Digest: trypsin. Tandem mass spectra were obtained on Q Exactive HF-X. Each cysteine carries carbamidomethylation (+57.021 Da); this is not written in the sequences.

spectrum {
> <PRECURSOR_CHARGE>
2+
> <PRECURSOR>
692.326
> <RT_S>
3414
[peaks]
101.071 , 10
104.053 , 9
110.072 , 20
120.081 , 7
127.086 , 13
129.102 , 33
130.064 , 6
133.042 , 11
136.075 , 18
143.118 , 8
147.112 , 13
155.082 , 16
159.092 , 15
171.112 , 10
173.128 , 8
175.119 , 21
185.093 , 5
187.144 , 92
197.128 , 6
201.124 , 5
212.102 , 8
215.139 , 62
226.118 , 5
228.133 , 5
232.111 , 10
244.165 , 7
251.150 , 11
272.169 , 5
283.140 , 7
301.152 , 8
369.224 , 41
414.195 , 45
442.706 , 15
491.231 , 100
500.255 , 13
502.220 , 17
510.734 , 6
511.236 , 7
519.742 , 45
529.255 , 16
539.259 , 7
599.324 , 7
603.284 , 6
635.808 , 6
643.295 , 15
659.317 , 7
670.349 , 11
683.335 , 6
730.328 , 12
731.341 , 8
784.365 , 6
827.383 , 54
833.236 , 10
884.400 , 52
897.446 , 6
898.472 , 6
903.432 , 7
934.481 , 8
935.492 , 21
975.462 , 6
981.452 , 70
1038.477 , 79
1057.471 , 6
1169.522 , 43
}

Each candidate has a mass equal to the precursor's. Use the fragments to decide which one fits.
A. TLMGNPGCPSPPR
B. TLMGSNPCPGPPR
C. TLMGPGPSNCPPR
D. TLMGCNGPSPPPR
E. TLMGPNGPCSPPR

Answer: C
Series b and y, matched ions: 9 for A, 10 for B, 17 for C, 9 for D and 12 for E.

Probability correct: 99%
Annotation:
- 104.053: imm M
- 127.086: int(GP-CO)
- 133.042: imm C(cam)
- 155.082: int(GP)
- 175.119: y1+
- 185.093: int(PS)
- 187.144: a2+
- 197.128: b2-H2O+
- 212.102: int(GPG)
- 215.139: b2+
- 272.169: y2+
- 369.224: y3+
- 414.195: y7++
- 442.706: y8++
- 491.231: y9++
- 500.255: b5+
- 510.734: y10-H2O++
- 511.236: y10-H2O++ isotope
- 519.742: y10++
- 529.255: y4+
- 539.259: b6-H2O+
- 643.295: y5+
- 730.328: y6+
- 827.383: y7+
- 884.400: y8+
- 981.452: y9+
- 1038.477: y10+
- 1169.522: y11+